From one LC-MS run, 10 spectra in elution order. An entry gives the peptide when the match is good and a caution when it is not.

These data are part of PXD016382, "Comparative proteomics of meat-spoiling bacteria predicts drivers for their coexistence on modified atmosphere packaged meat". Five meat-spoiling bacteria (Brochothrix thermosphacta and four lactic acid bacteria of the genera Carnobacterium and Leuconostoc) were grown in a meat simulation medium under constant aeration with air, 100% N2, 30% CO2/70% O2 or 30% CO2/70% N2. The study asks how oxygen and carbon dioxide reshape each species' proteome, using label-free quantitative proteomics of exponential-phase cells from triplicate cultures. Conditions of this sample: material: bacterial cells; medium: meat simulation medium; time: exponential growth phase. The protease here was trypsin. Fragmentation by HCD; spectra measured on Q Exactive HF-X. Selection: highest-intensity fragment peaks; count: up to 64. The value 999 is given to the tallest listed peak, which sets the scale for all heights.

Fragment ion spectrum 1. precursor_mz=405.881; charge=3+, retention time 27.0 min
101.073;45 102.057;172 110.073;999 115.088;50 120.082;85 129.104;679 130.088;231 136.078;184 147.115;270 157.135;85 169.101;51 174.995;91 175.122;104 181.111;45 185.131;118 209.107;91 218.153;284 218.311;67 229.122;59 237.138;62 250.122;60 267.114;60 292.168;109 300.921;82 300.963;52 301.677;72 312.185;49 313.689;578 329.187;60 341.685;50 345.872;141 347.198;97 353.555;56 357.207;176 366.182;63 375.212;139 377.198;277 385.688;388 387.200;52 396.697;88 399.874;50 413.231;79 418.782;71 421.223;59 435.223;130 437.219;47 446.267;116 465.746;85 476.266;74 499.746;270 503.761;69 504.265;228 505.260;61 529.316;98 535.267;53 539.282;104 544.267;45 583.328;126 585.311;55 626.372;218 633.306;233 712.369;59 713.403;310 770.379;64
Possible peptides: {"HD[-18.0106]GIVEHVEAK": "leaning"}
Neutral mass: 1214.621 Da
Identified fragments: y1 = 147.115, y2 = 218.153, y3 = 347.198, y4 = 446.267, y5 = 583.328, y5^2+ = 292.168, y6 = 712.369, b5 = 504.265, b6 = 633.306, b7^2+ = 385.688, b8^2+ = 435.223, b9^2+ = 499.746, b10^2+ = 535.267, y1-18 = 129.104, y1-17 = 130.088, y3-18 = 329.187, a5 = 476.266, p-18^3+ = 399.874, internal-VE = 229.122, internal-HV = 237.138, internal-EH = 267.114, internal-VEH = 366.182, internal-HVEA = 437.219, imm E = 102.057, imm H = 110.073

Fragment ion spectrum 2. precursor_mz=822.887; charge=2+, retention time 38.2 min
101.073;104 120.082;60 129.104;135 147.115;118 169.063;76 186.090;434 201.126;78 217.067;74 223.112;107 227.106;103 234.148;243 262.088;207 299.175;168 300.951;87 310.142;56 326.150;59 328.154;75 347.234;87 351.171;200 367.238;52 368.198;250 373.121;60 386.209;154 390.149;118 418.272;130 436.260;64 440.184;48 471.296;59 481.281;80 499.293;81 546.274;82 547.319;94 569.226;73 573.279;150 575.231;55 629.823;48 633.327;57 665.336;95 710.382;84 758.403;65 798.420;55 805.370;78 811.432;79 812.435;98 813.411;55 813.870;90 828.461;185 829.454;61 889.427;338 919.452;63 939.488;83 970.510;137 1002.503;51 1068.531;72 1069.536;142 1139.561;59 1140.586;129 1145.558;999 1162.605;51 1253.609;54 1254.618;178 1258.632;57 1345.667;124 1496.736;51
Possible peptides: {"EGEPETLPNNW[+15.9949]QSK": "doubtful"}
Neutral mass: 1643.759 Da
Identified fragments: y1 = 147.115, y2 = 234.148, y7 = 889.427, y11^2+ = 665.336, y1-18 = 129.104, y4-18 = 546.274, b2-18 = 169.063, imm Q = 101.073

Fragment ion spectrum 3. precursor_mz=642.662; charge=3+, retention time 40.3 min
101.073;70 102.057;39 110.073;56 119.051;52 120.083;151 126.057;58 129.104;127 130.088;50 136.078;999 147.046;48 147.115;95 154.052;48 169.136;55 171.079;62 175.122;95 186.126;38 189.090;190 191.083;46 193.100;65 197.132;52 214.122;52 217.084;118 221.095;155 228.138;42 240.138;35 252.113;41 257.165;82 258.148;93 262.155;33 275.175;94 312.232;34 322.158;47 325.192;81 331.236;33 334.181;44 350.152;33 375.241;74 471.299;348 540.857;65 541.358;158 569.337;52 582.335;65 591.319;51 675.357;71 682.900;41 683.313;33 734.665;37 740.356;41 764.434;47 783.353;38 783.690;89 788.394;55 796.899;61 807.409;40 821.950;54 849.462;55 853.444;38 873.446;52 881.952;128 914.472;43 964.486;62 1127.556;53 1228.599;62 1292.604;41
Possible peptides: {"YGIINHTYDSYQPVQK": "confident"}
PTMs: none; Species: Brochothrix thermosphacta; Neutral mass: 1924.964 Da; Termini: one end was not made by the enzyme
Identified fragments: y1 = 147.115, y2 = 275.175, y4 = 471.299, y7 = 849.462, y8 = 964.486, y9 = 1127.556, y10 = 1228.599, y12^2+ = 740.356, y13^2+ = 796.899, y14^2+ = 853.444, y15^2+ = 881.952, b2 = 221.095, b3 = 334.181, y1-18 = 129.104, y1-17 = 130.088, y2-18 = 257.165, y2-17 = 258.148, y5-17 = 582.335, y13-17^2+ = 788.394, y15-17^2+ = 873.446, a2 = 193.100, internal-PV-28 = 169.136, internal-PV = 197.132, internal-IN = 228.138, internal-NH = 252.113, internal-QPV = 325.192, imm Q = 101.073, imm H = 110.073, imm Y = 136.078

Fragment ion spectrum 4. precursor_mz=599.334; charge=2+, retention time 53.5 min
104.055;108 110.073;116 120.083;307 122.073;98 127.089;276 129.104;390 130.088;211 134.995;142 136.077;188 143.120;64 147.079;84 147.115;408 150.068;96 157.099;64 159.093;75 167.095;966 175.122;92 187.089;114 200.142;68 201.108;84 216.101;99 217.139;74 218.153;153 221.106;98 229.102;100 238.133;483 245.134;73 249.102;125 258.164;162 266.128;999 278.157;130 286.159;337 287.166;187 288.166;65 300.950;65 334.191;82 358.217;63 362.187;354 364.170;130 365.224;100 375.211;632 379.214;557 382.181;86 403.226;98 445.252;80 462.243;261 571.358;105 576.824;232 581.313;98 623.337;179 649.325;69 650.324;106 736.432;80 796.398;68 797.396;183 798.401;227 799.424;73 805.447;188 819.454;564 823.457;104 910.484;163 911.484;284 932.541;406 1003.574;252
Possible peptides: {"H[+57.0215]ALPFLSPMK": "tentative", "[+57.0215]-HALPFLSPMK": "tentative"}
Species: Brochothrix thermosphacta; Neutral mass: 1196.653 Da
Identified fragments, assuming the first: y1 = 147.115, y2 = 278.157, y3 = 375.211, y4 = 462.243, y5^2+ = 288.166, y7 = 819.454, y8 = 932.541, y9 = 1003.574, b2 = 266.128, b3 = 379.214, b5 = 623.337, b7 = 823.457, y1-18 = 129.104, y1-17 = 130.088, b7-18 = 805.447, b7-18^2+ = 403.226, a1 = 167.095, a2 = 238.133, internal-PM-28 = 201.108, internal-PM = 229.102, internal-PF = 245.134, internal-LPF = 358.217, internal-PFLS = 445.252, imm M = 104.055, imm H = 110.073, imm F = 120.083

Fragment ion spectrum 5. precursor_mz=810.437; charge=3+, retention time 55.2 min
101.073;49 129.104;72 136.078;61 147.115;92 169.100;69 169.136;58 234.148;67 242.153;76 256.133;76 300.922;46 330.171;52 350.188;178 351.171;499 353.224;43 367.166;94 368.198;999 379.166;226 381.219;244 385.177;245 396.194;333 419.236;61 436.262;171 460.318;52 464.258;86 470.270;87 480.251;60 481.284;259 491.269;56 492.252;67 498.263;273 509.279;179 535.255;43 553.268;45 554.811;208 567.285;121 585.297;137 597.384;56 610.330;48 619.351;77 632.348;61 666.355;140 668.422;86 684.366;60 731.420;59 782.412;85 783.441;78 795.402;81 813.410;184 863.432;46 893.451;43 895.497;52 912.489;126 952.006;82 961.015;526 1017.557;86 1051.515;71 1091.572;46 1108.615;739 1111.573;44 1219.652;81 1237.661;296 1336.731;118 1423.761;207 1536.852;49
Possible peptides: {"QD[-18.0106]GLLPASELSVEPVEDAHTLVK": "fairly confident"}
PTMs: dehydration on D2; Species: Brochothrix thermosphacta; Neutral mass: 2428.289 Da
Identified fragments: y1 = 147.115, y4 = 460.318, y5 = 597.384, y6 = 668.422, y7 = 783.441, y8 = 912.489, y10 = 1108.615, y10^2+ = 554.811, y11 = 1237.661, y12 = 1336.731, y13 = 1423.761, y14 = 1536.852, y18^2+ = 961.015, y19^2+ = 1017.557, b4 = 396.194, b5 = 509.279, b9 = 893.451, y1-18 = 129.104, y11-18 = 1219.652, y11-18^2+ = 610.330, y18-18^2+ = 952.006, b4-17 = 379.166, b5-18 = 491.269, b5-17 = 492.252, a1 = 101.073, a4 = 368.198, a5 = 481.284, internal-PA = 169.100, internal-PAS = 256.133, internal-SEL = 330.171, internal-D[-18.0106]GLL = 381.219, internal-PASE = 385.177, internal-PASEL = 498.263, internal-PASELS = 585.297

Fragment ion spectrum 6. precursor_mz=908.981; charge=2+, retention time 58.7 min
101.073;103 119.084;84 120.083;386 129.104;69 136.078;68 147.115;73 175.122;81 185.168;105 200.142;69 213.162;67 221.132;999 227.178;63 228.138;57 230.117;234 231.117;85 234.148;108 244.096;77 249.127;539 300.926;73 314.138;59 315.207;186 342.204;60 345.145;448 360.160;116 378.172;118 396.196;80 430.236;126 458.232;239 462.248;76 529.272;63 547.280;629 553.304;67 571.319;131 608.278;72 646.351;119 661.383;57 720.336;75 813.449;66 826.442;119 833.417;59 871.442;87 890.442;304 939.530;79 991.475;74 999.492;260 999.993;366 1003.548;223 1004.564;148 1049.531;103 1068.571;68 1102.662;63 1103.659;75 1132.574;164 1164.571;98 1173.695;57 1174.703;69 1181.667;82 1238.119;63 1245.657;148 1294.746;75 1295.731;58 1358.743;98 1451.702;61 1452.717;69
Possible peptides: {"TQDILLEIGLEEM[+15.9949]PAK picked at isotope +1": "fairly confident"}
PTMs: oxidation on M13; Species: Brochothrix thermosphacta; Neutral mass: 1815.947 Da (M+1 peak)
Identified fragments: y1 = 147.115, y3 = 315.207, y4 = 462.248, y6 = 720.336, y7 = 833.417, y8 = 890.442, y10 = 1132.574, y11 = 1245.657, y12 = 1358.743, b2 = 230.117, b3 = 345.145, b4 = 458.232, b5 = 571.319, b7 = 813.449, y1-18 = 129.104, y2-18 = 200.142, y8-64 = 826.442, y9-64 = 939.530, y10-64 = 1068.571, y11-64 = 1181.667, y12-64 = 1294.746, b5-18 = 553.304, a4 = 430.236, internal-DIL = 342.204, imm Q = 101.073

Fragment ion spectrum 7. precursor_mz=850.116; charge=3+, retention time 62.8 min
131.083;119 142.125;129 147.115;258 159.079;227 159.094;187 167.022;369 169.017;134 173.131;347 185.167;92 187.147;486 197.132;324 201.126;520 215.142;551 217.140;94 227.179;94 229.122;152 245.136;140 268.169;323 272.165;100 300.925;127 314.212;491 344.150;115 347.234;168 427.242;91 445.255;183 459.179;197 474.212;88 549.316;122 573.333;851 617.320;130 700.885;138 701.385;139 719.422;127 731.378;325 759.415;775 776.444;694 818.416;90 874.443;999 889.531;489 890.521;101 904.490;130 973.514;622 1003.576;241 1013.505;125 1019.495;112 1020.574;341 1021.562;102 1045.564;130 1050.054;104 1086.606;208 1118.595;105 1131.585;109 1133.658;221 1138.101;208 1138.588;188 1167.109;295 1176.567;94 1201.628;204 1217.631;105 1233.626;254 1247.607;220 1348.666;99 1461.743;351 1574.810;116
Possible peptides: {"ITAYADRLVDDLDLVDWPESIK picked at isotope +1": "confident"}
PTMs: none; Species: Brochothrix thermosphacta; Neutral mass: 2547.326 Da (M+1 peak)
Identified fragments: y1 = 147.115, y3 = 347.234, y5 = 573.333, y6 = 759.415, y7 = 874.443, y8 = 973.514, y9 = 1086.606, y10 = 1201.628, y18^2+ = 1050.054, y19^2+ = 1131.585, y20^2+ = 1167.109, y21^2+ = 1217.631, b2 = 215.142, b9 = 1003.576, b10 = 1118.595, b11 = 1233.626, b11^2+ = 617.320, b13 = 1461.743, b13^2+ = 731.378, b2-18 = 197.132, b3-18 = 268.169, a2 = 187.147, internal-SI-28 = 173.131, internal-SI = 201.126, internal-DL = 229.122, internal-DDL = 344.150, internal-DDLD = 459.179, imm W = 159.094

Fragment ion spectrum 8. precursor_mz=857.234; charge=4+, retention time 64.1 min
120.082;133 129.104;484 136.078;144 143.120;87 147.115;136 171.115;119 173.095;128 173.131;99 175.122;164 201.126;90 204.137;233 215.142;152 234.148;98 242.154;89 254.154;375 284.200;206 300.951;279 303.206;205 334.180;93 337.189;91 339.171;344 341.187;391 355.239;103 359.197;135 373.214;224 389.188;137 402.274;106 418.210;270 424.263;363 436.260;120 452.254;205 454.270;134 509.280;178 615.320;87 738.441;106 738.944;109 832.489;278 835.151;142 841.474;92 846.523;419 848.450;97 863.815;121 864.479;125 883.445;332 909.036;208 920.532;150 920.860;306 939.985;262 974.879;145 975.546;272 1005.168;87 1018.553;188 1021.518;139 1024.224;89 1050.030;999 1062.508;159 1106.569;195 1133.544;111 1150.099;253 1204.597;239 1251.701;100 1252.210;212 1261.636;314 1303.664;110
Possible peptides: {"LGIAM[+15.9949]YGLSPSMEIKPMLPYQLKPALALFSK picked at isotope +2": "leaning", "LGIAMYGLSPSM[+15.9949]EIKPMLPYQLKPALALFSK picked at isotope +2": "doubtful"}
Neutral mass: 3424.907 Da (M+2 peak)
Identified fragments, assuming the first: y1 = 147.115, y2 = 234.148, y8 = 846.523, y13^2+ = 738.441, y16^2+ = 909.036, y23^3+ = 863.815, y25^3+ = 920.532, y26^3+ = 974.879, b2 = 171.115, b3 = 284.200, b4 = 355.239, b11 = 1106.569, y1-18 = 129.104, a2 = 143.120, imm F = 120.082, imm Y = 136.078, y13^2+ isotope = 738.944, y25^3+ isotope = 920.860

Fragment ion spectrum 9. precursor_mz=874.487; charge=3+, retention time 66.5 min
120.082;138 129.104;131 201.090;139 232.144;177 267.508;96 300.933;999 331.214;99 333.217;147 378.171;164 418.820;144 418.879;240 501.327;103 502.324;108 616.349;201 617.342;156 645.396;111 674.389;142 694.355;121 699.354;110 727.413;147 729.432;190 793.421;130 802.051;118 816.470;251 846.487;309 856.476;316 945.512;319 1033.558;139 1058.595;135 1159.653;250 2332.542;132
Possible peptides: {"TEFIKETLAAENITLESLDAVVGR picked at isotope +2": "fairly confident"}
PTMs: none; Species: Brochothrix thermosphacta; Neutral mass: 2620.439 Da (M+2 peak)
Identified fragments: y2 = 232.144, y3 = 331.214, y5 = 501.327, y6 = 616.349, y7 = 729.432, y8 = 816.470, y9 = 945.512, y10 = 1058.595, y11 = 1159.653, b3 = 378.171, imm F = 120.082

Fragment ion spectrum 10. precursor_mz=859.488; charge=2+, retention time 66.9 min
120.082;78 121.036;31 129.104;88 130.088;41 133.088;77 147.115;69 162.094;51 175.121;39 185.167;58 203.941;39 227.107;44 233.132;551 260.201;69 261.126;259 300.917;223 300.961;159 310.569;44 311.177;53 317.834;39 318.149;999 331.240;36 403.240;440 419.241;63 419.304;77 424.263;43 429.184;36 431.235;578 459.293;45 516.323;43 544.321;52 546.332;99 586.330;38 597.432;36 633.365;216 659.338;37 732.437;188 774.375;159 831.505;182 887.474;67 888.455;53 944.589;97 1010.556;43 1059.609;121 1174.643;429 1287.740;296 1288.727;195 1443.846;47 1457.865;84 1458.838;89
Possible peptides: {"[+26.0157]-AYGLIDDIVVSSQALK": "fairly confident"}
PTMs: an acetaldehyde adduct on the N-terminus; Species: Brochothrix thermosphacta; Neutral mass: 1716.961 Da
Identified fragments: y1 = 147.115, y2 = 260.201, y3 = 331.240, y4 = 459.293, y5 = 546.332, y6 = 633.365, y7 = 732.437, y8 = 831.505, y9 = 944.589, y10 = 1059.609, y11 = 1174.643, y12 = 1287.740, y14 = 1457.865, b2 = 261.126, b3 = 318.149, b4 = 431.235, b5 = 544.321, b6 = 659.338, b7 = 774.375, b8 = 887.474, y1-18 = 129.104, y1-17 = 130.088, a2 = 233.132, a4 = 403.240, a5 = 516.323